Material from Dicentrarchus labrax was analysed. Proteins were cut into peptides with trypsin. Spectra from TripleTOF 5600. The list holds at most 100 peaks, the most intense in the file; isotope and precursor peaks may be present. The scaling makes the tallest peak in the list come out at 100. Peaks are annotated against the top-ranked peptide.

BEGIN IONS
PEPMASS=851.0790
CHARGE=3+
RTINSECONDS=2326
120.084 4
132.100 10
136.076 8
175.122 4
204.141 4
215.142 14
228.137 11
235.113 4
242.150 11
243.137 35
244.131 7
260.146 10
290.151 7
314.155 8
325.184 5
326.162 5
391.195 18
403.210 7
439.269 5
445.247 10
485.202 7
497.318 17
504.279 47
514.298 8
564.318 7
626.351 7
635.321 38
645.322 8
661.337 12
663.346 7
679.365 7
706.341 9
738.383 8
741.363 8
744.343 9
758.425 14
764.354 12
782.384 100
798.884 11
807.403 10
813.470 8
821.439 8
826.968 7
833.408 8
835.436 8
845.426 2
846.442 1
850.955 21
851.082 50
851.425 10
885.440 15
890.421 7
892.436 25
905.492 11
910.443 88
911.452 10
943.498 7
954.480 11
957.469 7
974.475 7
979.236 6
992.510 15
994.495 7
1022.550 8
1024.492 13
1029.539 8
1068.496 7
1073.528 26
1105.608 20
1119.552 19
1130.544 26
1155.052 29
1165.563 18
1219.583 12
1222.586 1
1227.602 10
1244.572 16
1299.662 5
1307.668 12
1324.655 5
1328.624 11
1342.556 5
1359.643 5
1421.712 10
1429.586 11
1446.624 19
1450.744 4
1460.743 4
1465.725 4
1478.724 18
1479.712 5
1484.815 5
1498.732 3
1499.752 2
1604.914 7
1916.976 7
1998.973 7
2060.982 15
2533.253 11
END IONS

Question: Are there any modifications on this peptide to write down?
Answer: Nope.

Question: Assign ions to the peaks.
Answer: y_1 +R = 175.122; y_2 +D = 290.151; y_3 +T = 391.195; y_4 +L = 504.279; y_5 +M = 635.321; y_6 +F = 782.384; y_7 +Q = 910.443; y_8 +Y = 1073.528; y_9 +G = 1130.544; y_10 +N = 1244.572; y_12 +SD = 1446.624; y_19^2 = 1119.552; y_20^2 +A = 1155.052; y_21^2 +E = 1219.583; b_2 +IE = 243.137; b_7 = 758.425; b_8 +F = 905.492; b_9 +S = 992.510; b_10 +I = 1105.608; b_12 +SD = 1307.668; b_13 +N = 1421.712; b_14 +G = 1478.724; b_16^2 +YQ = 885.440; b_18^2 +FM = 1024.492; y_4-NH3^2 = 244.131; y_7-H2O = 892.436; y_11-NH3 = 1342.556; y_12-NH3 = 1429.586; b_12-H2O^2 = 645.322; b_14-H2O = 1460.743; a_2 = 215.142; a_14 = 1450.744; p^3 = 851.082; internal-APPH = 403.210; imm(F) = 120.084; imm(Y) = 136.076; y_7 M+1 = 911.452

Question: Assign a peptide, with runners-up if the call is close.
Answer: IEAPPHIFSISDNGYQFMLTDR
Match confidence: near certain, 99%

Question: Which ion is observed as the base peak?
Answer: That's y_6 at m/z 782.384, in other words the last 6 residues (FMLTDR), charge 1+.